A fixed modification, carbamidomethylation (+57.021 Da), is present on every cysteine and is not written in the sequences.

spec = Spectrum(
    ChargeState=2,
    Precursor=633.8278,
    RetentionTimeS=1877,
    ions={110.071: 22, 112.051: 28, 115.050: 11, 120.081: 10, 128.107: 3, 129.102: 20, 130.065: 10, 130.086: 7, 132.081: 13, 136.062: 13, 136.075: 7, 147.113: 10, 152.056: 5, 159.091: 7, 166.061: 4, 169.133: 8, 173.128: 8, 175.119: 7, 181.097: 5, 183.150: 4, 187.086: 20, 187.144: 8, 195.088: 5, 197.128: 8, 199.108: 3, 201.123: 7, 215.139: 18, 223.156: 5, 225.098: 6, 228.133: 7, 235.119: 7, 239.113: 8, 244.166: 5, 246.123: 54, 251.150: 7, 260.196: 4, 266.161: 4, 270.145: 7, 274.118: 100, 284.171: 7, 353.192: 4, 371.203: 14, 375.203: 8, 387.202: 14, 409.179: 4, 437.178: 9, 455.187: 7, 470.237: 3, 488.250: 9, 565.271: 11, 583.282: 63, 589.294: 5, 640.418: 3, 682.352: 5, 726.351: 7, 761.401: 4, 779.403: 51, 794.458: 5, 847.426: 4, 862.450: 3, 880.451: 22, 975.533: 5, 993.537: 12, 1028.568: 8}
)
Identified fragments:
147.11	y1 +K
284.17	y2 +H
371.20	y3 +S
583.28	y5 +PD
682.35	y6 +V
779.40	y7 +P
880.45	y8 +T
993.54	y9 +L
274.12	b2 +SW
387.20	b3 +L
488.25	b4 +T
129.10	y1-H2O
130.09	y1-NH3
266.16	y2-H2O
353.19	y3-H2O
565.27	y5-H2O
975.53	y9-H2O
470.24	b4-H2O
246.12	a2
169.13	int(PV-CO)
181.10	int(TP-H2O)
187.14	int(LT-CO)
197.13	int(PV)
199.11	int(TP)
215.14	int(LT)
225.10	int(SH)
437.18	int(PDSH)
110.07	H immonium
159.09	W immonium
Candidates:
- SWLTPVPDSHK 99%
Formula: C58H87N15O17
Mass error: +0.5 ppm
Matched intensity: 66%
Protein's organism: Homo sapiens
Measured neutral mass: 1265.641 Da
Residues whose order the peaks leave open: S1-W2, P7-D8

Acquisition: The sample was obtained from Homo sapiens. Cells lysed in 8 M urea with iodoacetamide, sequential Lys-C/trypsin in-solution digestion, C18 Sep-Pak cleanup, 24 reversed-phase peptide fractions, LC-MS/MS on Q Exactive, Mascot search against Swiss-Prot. Conditions of this sample: run type: fraction series; strain: HCCLM3; material: cells; health: hepatocellular carcinoma; method: Q Exactive, data-dependent LC-MS/MS. Dissociation method: HCD.